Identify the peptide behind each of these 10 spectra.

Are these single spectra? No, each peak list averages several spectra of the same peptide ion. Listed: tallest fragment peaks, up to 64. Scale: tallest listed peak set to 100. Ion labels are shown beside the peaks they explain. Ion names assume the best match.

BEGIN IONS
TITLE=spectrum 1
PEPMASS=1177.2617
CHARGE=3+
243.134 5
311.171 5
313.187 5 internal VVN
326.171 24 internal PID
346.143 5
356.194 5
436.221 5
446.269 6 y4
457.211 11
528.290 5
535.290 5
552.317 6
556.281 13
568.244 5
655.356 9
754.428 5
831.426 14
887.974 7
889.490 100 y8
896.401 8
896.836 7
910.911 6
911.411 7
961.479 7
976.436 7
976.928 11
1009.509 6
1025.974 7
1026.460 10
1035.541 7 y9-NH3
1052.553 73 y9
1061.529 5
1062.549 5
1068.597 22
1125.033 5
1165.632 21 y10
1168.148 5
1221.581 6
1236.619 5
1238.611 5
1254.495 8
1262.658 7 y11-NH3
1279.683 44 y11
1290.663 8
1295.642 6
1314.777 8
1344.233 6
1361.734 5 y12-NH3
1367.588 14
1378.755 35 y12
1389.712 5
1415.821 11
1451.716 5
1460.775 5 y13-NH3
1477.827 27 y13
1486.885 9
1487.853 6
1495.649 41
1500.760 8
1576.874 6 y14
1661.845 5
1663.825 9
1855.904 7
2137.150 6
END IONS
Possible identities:
1) GLDDAIM(ox)EEHQILPIDM(ox)VVVNLYPFAQTVAR, 85%
PTMs: oxidation on M7 and oxidation on M17

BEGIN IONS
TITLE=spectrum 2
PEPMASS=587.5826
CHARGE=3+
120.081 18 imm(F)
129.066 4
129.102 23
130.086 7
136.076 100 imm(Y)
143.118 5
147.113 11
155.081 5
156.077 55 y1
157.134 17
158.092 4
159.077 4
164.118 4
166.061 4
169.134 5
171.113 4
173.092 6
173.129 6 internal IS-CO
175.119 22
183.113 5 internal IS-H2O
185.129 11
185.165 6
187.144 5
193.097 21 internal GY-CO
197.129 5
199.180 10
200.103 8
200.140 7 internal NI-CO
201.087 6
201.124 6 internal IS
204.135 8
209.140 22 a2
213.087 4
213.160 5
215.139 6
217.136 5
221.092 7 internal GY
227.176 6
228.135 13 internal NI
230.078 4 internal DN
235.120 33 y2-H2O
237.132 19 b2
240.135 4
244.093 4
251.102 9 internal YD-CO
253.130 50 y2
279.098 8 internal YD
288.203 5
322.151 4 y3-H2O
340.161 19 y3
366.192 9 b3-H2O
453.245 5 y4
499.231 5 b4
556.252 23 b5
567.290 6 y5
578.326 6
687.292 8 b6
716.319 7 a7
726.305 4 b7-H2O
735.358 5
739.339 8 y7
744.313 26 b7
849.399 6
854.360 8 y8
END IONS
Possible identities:
1) HVFN(deam)GMGYDGDNISPH, 99%
PTMs: deamidation on N4

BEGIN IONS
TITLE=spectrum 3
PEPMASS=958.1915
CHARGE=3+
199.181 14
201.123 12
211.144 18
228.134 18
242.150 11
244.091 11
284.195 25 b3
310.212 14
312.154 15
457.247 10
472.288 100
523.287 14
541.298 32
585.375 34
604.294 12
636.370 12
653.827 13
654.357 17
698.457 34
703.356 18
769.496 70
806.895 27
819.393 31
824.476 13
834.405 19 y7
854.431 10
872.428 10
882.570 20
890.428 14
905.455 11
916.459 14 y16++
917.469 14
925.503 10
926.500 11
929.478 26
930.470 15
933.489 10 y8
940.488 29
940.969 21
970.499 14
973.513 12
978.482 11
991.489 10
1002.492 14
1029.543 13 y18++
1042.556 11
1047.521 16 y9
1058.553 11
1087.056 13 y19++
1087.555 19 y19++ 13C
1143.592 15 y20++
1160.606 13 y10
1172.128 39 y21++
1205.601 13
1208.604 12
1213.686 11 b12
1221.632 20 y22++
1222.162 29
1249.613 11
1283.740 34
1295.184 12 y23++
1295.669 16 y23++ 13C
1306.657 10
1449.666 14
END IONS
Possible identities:
1) GLIFVGLDIIGDRLTEINVTSPTC(cam)IR, 90%
PTMs: carbamidomethylation on C24

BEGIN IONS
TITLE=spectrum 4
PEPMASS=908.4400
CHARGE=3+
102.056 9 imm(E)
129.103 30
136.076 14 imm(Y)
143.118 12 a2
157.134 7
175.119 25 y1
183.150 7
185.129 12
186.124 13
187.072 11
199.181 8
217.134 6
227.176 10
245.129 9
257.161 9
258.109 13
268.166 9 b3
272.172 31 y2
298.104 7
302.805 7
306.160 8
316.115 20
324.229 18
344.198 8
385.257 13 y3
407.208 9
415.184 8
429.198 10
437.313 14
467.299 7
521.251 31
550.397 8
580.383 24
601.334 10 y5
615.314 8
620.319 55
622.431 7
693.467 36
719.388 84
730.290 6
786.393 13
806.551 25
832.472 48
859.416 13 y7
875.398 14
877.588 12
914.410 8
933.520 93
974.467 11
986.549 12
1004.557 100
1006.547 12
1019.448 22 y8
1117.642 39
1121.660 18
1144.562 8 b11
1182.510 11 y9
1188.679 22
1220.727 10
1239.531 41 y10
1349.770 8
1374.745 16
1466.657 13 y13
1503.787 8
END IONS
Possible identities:
1) GIPFVAEAMEVLGGIGYC(cam)EESELPR, 90%
PTMs: carbamidomethylation on C18

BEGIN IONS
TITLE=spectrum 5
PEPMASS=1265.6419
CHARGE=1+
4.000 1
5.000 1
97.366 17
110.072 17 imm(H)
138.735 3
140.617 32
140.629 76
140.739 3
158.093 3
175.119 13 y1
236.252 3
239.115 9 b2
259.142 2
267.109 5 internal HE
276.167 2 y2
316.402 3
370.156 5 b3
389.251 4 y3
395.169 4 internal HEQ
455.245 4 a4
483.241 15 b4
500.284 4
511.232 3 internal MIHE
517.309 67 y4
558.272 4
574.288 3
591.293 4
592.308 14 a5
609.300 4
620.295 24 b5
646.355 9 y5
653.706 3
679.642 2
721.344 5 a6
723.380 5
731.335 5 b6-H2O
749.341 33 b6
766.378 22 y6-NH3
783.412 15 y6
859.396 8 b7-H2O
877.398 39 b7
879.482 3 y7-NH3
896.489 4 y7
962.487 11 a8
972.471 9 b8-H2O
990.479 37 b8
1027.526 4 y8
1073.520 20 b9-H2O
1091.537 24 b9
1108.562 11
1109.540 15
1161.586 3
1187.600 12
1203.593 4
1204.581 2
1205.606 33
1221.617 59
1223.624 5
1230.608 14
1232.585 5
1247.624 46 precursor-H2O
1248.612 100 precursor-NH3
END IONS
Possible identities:
1) HTMIHEQITR, 99%
PTMs: none

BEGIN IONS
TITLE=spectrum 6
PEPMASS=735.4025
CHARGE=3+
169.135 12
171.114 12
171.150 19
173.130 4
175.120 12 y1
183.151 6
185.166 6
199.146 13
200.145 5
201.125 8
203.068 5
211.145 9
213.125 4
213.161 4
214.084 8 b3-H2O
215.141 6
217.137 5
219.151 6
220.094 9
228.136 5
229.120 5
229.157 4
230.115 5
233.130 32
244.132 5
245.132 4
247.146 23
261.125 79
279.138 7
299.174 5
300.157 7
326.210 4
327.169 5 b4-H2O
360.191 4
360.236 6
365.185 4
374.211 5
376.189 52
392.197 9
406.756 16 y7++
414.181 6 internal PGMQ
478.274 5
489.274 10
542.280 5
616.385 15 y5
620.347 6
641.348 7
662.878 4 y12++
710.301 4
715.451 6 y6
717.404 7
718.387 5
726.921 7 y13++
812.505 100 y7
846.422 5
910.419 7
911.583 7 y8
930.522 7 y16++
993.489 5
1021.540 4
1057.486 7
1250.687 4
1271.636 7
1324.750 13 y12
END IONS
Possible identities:
1) GSSLM(ox)FLKPGMQVPVSQLIR, 90%
PTMs: oxidation on M5

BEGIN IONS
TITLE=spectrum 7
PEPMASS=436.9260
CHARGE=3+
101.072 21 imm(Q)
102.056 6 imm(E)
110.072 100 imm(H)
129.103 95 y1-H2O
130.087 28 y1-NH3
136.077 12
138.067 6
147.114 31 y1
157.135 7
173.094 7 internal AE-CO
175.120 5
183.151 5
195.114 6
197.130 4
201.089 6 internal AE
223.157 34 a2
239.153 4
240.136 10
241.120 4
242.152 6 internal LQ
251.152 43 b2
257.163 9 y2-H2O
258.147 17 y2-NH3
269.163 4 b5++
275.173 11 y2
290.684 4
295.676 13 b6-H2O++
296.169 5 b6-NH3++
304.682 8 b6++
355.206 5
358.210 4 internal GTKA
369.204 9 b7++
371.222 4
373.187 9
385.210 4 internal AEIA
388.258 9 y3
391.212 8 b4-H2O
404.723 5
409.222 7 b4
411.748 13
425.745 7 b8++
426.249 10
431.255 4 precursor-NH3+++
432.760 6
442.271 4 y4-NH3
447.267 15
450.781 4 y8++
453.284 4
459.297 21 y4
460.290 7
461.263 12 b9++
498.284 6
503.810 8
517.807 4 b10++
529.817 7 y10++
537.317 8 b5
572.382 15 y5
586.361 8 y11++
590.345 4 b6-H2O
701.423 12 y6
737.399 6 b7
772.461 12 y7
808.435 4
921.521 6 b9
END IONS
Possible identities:
1) HLGTKAEIALQK, 99%
PTMs: none

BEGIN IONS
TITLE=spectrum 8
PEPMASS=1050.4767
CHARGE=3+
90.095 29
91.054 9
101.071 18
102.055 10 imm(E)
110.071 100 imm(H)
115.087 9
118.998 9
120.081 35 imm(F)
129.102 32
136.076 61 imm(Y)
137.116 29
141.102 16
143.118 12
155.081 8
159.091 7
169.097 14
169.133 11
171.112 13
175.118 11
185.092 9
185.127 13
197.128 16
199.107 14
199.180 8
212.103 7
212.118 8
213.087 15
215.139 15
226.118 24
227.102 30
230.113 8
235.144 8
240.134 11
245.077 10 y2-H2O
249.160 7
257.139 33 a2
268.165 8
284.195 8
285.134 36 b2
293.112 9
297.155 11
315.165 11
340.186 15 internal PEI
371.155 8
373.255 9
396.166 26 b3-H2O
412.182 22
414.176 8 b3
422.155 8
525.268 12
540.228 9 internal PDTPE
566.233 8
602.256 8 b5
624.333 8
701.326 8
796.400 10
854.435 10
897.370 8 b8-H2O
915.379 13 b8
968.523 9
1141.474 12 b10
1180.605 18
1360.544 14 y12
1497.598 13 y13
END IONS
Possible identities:
1) HFESTPDTPEIIATIHGEGYRFCGDLED, 90%
PTMs: none

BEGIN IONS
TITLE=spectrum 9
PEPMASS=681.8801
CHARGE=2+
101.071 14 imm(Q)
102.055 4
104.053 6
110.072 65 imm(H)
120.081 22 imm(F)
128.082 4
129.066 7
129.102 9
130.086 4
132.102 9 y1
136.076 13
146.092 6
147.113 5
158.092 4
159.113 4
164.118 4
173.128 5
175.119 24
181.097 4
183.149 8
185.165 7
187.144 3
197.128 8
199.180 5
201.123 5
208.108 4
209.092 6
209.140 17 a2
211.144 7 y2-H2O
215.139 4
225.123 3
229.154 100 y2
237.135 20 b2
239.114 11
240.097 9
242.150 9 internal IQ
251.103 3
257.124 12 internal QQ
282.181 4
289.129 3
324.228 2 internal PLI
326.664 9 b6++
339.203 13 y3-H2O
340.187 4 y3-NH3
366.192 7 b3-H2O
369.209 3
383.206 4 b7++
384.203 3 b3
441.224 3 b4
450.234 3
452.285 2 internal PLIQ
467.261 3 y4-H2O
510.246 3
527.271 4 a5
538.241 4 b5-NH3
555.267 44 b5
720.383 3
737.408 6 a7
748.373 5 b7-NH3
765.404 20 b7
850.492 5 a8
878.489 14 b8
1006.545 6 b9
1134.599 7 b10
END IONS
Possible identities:
1) HVFGNPLIQQPL, 99%
PTMs: none

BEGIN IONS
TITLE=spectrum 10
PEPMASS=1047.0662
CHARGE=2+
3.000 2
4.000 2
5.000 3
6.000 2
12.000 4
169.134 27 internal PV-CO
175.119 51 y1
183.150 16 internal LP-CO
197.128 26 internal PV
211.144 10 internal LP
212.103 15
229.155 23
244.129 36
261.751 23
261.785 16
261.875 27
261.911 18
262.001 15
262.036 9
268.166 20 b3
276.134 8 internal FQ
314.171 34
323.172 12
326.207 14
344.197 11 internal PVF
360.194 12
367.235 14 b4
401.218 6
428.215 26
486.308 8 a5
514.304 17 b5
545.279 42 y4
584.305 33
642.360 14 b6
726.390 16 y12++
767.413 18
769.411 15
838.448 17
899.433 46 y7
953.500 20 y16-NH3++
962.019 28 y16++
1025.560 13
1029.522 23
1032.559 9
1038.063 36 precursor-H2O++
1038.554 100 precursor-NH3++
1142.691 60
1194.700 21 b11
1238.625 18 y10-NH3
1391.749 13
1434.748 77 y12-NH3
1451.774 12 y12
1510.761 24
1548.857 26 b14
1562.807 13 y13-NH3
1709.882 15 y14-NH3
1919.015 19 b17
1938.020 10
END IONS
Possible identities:
1) GLPVFQPVSLRPQENQQR, 90%
PTMs: none

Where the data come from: This sample is of Escherichia coli origin. Fragmented using HCD.